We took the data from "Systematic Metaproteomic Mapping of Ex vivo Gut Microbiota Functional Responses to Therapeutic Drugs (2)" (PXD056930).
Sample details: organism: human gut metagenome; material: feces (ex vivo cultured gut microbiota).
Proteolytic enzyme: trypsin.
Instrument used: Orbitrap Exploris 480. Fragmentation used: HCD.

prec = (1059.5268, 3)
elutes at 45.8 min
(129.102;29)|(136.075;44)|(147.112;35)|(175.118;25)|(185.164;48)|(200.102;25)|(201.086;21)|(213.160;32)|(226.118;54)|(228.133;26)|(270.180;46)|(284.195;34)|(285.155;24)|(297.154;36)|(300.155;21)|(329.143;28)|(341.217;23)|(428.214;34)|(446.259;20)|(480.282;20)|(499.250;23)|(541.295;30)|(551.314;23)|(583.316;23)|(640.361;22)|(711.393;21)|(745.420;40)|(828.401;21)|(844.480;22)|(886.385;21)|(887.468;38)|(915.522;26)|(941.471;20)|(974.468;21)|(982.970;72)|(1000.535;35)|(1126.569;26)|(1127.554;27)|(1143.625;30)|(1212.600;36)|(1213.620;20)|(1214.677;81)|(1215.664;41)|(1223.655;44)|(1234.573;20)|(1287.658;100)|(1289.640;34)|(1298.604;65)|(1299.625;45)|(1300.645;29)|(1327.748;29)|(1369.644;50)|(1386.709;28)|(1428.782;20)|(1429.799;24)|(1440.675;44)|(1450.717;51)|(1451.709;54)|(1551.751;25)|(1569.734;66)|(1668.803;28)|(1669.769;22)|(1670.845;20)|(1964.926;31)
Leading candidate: LVGAAEVAGTDIDPQAVEAAGDNALMNHVEAK (99%)
Formula: C134H218N38O49S
Calculated mass: 3175.5456 Da
Matched intensity: 45%
Order not fixed by the main ion series: L1-V2, A5-E6, G9-D13, P14-A16, G21-D22, N23-A24, M26-N27, V29-A31
Ion assignments:
(129.102;29) "y1-H2O"|(136.075;44) "unassigned"|(147.112;35) "y1"|(175.118;25) "unassigned"|(185.164;48) "a2"|(200.102;25) "internal-GAA"|(201.086;21) "unassigned"|(213.160;32) "b2"|(226.118;54) "unassigned"|(228.133;26) "internal-VGA"|(270.180;46) "b3"|(284.195;34) "unassigned"|(285.155;24) "unassigned"|(297.154;36) "internal-PQA"|(300.155;21) "internal-AEV"|(329.143;28) "internal-GAAE"|(341.217;23) "b4"|(428.214;34) "internal-QAVE"|(446.259;20) "y4"|(480.282;20) "unassigned"|(499.250;23) "unassigned"|(541.295;30) "b6"|(551.314;23) "unassigned"|(583.316;23) "y5"|(640.361;22) "b7"|(711.393;21) "b8"|(745.420;40) "unassigned"|(828.401;21) "y7"|(844.480;22) "unassigned"|(886.385;21) "unassigned"|(887.468;38) "unassigned"|(915.522;26) "unassigned"|(941.471;20) "y8"|(974.468;21) "y19-NH3++"|(982.970;72) "y19++"|(1000.535;35) "unassigned"|(1126.569;26) "y10"|(1127.554;27) "unassigned"|(1143.625;30) "unassigned"|(1212.600;36) "b13"|(1213.620;20) "unassigned"|(1214.677;81) "unassigned"|(1215.664;41) "unassigned"|(1223.655;44) "unassigned"|(1234.573;20) "unassigned"|(1287.658;100) "unassigned"|(1289.640;34) "unassigned"|(1298.604;65) "y12"|(1299.625;45) "unassigned"|(1300.645;29) "unassigned"|(1327.748;29) "unassigned"|(1369.644;50) "y13"|(1386.709;28) "unassigned"|(1428.782;20) "unassigned"|(1429.799;24) "unassigned"|(1440.675;44) "y14"|(1450.717;51) "unassigned"|(1451.709;54) "unassigned"|(1551.751;25) "unassigned"|(1569.734;66) "y15"|(1668.803;28) "y16"|(1669.769;22) "unassigned"|(1670.845;20) "unassigned"|(1964.926;31) "y19"
Probable co-eluting peptide: SGETEDATIADLAVGTAAGQIK, charge 2, m/z 1059.54; its peaks: y8 745.42, y9 844.48, y10 915.52, y12 1143.63, y14 1327.75